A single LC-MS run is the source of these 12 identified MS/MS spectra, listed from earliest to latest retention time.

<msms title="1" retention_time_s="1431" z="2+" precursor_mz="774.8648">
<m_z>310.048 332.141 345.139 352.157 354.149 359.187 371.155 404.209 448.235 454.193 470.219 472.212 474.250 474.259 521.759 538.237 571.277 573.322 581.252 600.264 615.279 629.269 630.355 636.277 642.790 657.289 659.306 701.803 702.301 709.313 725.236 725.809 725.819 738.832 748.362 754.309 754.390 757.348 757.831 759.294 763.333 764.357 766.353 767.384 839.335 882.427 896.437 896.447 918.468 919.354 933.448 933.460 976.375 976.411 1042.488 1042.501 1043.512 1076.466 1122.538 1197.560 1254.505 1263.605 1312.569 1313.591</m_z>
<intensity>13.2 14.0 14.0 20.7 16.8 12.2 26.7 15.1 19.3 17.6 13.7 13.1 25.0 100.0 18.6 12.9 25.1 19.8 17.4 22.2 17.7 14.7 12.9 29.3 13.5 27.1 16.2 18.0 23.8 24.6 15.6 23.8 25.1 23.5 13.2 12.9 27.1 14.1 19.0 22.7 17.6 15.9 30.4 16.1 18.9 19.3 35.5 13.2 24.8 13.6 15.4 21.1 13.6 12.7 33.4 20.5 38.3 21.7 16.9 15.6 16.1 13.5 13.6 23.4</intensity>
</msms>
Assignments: 474.259 = y4, 573.322 = y5, 630.355 = y6, 896.447 = y8, 1197.560 = y10, 1312.569 = y11, 352.157 = b3, 538.237 = b4, 919.354 = b7, 976.375 = b8, 701.803 = b12++, 359.187 = y3-H2O, 766.353 = precursor-NH3++, 702.301 = b12++ M+1
Shortlist:
  VHDWDEHGVPTEK | very high, 99%

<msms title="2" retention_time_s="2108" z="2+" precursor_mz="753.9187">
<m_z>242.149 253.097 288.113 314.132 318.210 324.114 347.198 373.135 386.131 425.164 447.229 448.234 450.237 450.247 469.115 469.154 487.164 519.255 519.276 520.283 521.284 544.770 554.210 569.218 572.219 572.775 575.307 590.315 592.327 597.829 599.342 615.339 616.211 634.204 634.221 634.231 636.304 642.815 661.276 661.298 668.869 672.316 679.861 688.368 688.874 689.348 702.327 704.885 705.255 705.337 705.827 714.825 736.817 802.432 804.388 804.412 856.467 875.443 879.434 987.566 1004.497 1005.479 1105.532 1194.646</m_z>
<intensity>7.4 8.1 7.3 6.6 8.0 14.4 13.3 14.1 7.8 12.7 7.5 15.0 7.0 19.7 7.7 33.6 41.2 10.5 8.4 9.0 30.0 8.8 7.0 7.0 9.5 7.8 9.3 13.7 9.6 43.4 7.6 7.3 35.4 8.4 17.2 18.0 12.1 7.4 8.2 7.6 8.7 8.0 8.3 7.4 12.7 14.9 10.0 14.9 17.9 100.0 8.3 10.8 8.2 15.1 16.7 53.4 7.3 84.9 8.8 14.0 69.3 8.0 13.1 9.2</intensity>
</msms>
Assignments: 689.348 = y6, 802.432 = y7, 1194.646 = y11, 597.829 = y11++, 668.869 = y13++, 242.149 = b3, 450.247 = b5, 521.284 = b6, 592.327 = b7, 688.368 = b14++, 672.316 = y6-NH3, 679.861 = b14-NH3++
Shortlist:
  VAAAHAAILDEQGKL | very high, 99%

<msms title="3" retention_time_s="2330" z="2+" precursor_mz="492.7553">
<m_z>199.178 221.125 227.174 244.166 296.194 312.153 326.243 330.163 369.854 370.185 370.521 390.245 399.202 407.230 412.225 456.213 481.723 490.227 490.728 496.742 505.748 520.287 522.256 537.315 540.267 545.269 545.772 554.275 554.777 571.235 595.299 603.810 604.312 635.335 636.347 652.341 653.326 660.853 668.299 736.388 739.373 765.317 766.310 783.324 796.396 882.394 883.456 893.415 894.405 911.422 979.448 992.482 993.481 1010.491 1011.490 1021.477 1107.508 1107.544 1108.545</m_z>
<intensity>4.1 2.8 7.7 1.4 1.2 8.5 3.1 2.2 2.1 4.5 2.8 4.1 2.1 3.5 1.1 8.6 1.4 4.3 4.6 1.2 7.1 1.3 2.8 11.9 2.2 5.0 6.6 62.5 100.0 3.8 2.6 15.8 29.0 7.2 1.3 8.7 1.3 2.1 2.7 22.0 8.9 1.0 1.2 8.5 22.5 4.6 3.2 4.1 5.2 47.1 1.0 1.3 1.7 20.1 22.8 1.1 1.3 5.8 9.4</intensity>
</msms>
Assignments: 244.166 = y2, 407.230 = y3, 522.256 = y4, 635.335 = y5, 736.388 = y6, 883.456 = y7
Shortlist:
  TFTIDYPK | high, 90%

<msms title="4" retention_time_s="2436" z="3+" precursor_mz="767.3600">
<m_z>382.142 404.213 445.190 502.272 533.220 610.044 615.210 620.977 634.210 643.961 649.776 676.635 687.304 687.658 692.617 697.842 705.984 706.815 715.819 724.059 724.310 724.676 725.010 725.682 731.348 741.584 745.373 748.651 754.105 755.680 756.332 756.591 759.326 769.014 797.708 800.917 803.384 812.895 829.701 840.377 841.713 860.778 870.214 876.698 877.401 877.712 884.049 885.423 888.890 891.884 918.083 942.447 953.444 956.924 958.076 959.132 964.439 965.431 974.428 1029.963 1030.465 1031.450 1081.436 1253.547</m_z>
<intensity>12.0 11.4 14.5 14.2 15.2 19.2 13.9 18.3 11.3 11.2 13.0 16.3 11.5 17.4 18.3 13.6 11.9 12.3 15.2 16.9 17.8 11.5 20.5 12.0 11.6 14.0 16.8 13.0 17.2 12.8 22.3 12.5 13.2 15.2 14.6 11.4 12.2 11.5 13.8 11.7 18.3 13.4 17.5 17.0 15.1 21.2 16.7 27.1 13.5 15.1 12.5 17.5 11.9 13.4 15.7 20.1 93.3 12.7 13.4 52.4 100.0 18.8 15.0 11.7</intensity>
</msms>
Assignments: 745.373 = y12++, 964.439 = y15++, 1029.963 = y16++, 533.220 = b5, 649.776 = b11++, 1030.465 = y16++ M+1
Shortlist:
  GALMC(cam)YDVHNHLSFEHLEK | high, 90%

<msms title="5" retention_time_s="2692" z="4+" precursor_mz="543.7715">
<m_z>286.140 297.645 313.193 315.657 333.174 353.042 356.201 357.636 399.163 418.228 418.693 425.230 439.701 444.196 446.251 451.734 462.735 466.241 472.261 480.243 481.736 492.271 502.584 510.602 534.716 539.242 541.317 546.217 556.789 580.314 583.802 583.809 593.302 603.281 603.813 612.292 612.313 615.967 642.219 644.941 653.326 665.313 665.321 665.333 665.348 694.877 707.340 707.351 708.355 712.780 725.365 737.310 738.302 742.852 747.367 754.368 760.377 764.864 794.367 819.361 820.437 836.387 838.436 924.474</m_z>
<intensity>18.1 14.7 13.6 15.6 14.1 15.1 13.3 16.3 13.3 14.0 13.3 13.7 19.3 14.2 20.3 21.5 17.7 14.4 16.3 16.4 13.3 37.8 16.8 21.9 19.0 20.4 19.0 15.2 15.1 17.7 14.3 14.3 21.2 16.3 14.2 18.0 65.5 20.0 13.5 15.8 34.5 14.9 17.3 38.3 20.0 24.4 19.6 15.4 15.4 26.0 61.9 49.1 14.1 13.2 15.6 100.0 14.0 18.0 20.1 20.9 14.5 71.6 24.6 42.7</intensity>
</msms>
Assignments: 492.271 = y4, 754.368 = y6, 924.474 = y8, 462.735 = y8++, 583.802 = y10++, 612.313 = y11++, 737.310 = b6, 836.387 = b7, 418.693 = b7++, 653.326 = b12++, 425.230 = y7-H2O++, 819.361 = b7-NH3, 286.140 = internal-GID
Shortlist:
  NTDKYDVIGEIGIDFHHAK | high, 90%

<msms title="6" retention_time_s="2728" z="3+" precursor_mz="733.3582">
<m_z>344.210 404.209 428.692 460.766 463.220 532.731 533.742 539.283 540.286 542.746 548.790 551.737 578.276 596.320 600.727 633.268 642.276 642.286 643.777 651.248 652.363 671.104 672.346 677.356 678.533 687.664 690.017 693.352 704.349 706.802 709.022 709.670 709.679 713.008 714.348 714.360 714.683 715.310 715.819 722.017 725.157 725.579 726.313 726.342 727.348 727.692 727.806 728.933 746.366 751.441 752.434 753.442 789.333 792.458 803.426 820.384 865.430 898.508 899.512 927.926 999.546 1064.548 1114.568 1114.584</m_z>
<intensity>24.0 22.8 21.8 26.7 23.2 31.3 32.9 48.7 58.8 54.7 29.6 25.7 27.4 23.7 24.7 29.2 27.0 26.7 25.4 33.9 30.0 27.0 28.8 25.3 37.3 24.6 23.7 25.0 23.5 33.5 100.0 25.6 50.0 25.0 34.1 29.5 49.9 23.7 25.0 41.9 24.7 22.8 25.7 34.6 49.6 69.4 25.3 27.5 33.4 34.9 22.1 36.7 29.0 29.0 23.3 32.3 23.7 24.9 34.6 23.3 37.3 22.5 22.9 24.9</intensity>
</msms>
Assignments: 539.283 = y5, 652.363 = y6, 751.441 = y7, 898.508 = y8, 999.546 = y9, 1114.584 = y10, 672.346 = y12++, 704.349 = y19+++, 542.746 = b10++, 548.790 = y10-H2O++, 533.742 = b10-H2O++, 642.276 = b12-NH3++, 715.310 = b13-H2O++, 727.348 = precursor-H2O+++, 727.692 = precursor-NH3+++, 463.220 = internal-DTFV
Shortlist:
  SFNHTGPNQTDTFVISSFAK | high, 90%

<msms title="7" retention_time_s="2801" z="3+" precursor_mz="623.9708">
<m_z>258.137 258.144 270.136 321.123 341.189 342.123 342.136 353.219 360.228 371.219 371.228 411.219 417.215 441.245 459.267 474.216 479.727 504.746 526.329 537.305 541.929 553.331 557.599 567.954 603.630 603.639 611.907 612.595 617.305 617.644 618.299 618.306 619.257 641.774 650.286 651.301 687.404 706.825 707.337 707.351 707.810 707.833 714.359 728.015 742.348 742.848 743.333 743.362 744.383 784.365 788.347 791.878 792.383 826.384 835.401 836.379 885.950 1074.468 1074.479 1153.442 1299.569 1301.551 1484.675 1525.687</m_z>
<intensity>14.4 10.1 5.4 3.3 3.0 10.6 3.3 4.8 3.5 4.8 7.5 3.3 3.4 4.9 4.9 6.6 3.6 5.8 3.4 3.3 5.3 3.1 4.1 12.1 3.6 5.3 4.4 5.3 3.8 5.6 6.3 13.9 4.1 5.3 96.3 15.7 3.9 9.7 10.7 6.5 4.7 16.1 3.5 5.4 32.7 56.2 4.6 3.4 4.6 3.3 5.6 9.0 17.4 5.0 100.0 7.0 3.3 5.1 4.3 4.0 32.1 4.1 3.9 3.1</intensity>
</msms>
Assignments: 537.305 = y4, 479.727 = y7++, 1299.569 = y10, 650.286 = y10++, 706.825 = y11++, 742.348 = y12++, 791.878 = y13++, 835.401 = y14++, 641.774 = y10-NH3++, 826.384 = y14-H2O++, 553.331 = b6-H2O, 618.299 = precursor-NH3+++, 258.144 = internal-SVA, 371.228 = internal-SVAL, 742.848 = y12++ M+1
Shortlist:
  TVSVALPEDFC(cam)NDFKK | high, 90%

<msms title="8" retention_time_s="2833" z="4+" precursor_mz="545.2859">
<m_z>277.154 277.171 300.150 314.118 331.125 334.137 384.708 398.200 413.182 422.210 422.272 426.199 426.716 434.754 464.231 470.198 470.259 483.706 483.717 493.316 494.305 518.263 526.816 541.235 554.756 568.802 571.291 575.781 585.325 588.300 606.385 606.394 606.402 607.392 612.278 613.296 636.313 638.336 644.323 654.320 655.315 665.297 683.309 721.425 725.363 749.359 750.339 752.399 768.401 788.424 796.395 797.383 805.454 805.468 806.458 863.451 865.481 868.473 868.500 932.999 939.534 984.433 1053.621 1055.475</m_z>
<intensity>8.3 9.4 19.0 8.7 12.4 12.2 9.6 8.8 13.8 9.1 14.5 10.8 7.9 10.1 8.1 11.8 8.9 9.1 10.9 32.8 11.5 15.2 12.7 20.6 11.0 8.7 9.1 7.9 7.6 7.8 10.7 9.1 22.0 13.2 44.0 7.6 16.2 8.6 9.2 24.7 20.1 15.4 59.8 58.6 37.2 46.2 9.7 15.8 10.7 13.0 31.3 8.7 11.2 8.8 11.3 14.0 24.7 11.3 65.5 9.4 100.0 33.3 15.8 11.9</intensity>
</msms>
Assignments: 422.272 = y3, 493.316 = y4, 606.394 = y5, 721.425 = y6, 868.500 = y7, 434.754 = y7++, 939.534 = y8, 470.259 = y8++, 526.816 = y9++, 612.278 = b7, 683.309 = b8, 796.395 = b9, 665.297 = b8-H2O, 554.756 = b13-H2O++, 655.315 = a8, 768.401 = a9, 331.125 = internal-AGSD, 413.182 = internal-SSHT
Shortlist:
  AASSHTGALAGSDIAFDLAFKK | high, 90%

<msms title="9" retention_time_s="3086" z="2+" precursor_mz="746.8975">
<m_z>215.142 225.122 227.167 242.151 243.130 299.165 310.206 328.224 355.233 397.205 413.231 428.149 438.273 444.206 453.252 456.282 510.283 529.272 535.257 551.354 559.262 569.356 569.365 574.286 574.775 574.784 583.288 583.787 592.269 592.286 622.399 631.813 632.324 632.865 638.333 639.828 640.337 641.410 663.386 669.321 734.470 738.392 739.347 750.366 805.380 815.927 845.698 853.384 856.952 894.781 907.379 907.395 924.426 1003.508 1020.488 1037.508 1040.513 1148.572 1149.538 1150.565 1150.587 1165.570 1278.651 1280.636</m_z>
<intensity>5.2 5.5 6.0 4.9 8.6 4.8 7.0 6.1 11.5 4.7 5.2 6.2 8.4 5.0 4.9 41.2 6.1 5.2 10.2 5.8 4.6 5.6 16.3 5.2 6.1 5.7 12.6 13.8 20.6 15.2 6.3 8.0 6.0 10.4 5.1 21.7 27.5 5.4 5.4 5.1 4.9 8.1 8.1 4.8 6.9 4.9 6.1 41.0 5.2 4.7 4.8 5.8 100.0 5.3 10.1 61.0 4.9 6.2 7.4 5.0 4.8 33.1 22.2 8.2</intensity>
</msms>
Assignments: 535.257 = y4, 592.269 = y5, 739.347 = y6, 853.384 = y7, 924.426 = y8, 1037.508 = y9, 1165.570 = y10, 583.288 = y10++, 1278.651 = y11, 639.828 = y11++, 215.142 = b2, 328.224 = b3, 456.282 = b4, 569.365 = b5, 907.395 = y8-NH3, 1020.488 = y9-NH3, 574.286 = y10-H2O++, 574.775 = y10-NH3++, 438.273 = b4-H2O, 551.354 = b5-H2O, 622.399 = b6-H2O, 738.392 = precursor-NH3++, 242.151 = internal-IQ, 355.233 = internal-IIQ, 574.784 = y10-H2O++ M+1, 583.787 = y10++ M+1
Shortlist:
  TIIQLANFGMQEK | very high, 99%

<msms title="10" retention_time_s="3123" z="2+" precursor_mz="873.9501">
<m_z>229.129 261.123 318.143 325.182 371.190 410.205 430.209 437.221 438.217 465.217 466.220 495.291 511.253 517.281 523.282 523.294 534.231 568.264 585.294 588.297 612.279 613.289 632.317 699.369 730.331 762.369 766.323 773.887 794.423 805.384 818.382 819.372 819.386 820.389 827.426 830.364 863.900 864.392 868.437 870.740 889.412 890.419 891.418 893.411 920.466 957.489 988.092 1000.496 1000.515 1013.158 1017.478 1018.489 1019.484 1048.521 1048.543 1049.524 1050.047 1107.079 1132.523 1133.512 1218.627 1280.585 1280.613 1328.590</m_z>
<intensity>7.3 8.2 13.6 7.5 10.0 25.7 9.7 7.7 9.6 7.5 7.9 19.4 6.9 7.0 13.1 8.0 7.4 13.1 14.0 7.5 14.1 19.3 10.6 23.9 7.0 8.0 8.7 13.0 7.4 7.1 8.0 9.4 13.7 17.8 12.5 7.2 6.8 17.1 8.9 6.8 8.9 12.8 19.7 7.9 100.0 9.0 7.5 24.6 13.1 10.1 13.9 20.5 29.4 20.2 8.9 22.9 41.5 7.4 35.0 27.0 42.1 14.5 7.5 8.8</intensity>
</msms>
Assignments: 920.466 = y7, 1048.521 = y8, 1218.627 = y10, 371.190 = b3, 699.369 = b7, 827.426 = b8, 511.253 = b5-H2O, 1049.524 = y8 M+1
Shortlist:
  ELQSAGLQPDFLIC(cam)R | high, 90%

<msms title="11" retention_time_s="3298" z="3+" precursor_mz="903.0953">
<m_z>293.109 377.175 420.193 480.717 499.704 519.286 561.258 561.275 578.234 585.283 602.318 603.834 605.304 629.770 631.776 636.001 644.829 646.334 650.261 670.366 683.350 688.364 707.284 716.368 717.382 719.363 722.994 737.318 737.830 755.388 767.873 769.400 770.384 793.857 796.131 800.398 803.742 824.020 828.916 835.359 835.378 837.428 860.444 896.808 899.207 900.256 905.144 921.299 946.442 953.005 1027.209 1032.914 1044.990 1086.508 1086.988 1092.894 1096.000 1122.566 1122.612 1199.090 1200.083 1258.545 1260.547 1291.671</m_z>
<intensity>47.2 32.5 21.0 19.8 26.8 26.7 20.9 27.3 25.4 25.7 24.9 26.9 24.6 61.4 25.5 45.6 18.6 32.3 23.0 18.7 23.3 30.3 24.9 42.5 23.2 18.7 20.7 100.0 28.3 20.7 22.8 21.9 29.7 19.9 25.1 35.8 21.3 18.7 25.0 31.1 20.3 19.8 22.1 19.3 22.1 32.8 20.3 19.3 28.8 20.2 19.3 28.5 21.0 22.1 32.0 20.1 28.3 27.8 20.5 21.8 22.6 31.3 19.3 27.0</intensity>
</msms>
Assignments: 377.175 = y3, 707.284 = y6, 835.359 = y7, 499.704 = y8++, 1258.545 = y10, 629.770 = y10++, 737.318 = y13++, 793.857 = y14++, 293.109 = b2, 519.286 = b4, 1291.671 = b12, 1086.508 = y20-NH3++, 1199.090 = y22-H2O++, 602.318 = b5-H2O
Shortlist:
  EYLITATDTLIGTGPYYQESNSDR | high, 90%

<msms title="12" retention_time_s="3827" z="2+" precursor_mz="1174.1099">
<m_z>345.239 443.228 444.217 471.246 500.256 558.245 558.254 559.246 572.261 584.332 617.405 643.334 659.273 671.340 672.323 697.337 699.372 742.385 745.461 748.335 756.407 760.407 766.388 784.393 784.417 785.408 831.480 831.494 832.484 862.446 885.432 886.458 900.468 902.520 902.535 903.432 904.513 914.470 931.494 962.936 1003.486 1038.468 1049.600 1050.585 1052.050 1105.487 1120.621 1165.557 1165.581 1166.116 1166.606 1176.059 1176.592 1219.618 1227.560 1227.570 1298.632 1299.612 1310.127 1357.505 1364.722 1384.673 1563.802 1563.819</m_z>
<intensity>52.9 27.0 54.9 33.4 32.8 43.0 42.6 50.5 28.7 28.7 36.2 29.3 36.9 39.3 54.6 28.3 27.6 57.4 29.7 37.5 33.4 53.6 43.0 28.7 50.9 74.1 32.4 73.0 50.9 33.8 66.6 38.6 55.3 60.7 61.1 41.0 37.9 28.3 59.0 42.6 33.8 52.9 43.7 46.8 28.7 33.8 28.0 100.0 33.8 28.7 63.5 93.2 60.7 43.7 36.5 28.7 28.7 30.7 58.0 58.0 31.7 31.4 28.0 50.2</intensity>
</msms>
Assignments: 831.494 = y8, 902.535 = y9, 1049.600 = y10, 1120.621 = y11, 1563.802 = y15, 558.245 = b5, 784.417 = b7, 1227.570 = b11, 1298.632 = b12, 766.388 = b7-H2O, 1165.581 = precursor-NH3++
Shortlist:
  VDDLDLIEANEAFASQSLAVVK | high, 90%

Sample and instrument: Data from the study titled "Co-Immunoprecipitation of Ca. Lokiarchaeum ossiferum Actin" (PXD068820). Biological source: Candidatus Lokiarchaeum ossiferum. The study asks which proteins interact with the archaeal actin homologue (Lokiactin) in the Asgard archaeon Candidatus Lokiarchaeum ossiferum, as part of work on actin-dependent protrusion dynamics and crawling motility. Formaldehyde-crosslinked enrichment cultures were lysed, and Lokiactin complexes were immunoprecipitated with an anti-Lokiactin antibody, with IgG beads as the negative control, in replicate pull-downs. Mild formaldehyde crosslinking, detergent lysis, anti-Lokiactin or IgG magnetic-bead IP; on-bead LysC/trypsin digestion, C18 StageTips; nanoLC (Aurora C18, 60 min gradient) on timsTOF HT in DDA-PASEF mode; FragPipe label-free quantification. The sample: material: formaldehyde-crosslinked cell lysate; treatment: IgG beads (control); extract: immunoprecipitation, on-bead digest. Digest: trypsin. Mass spectrometer: timsTOF HT.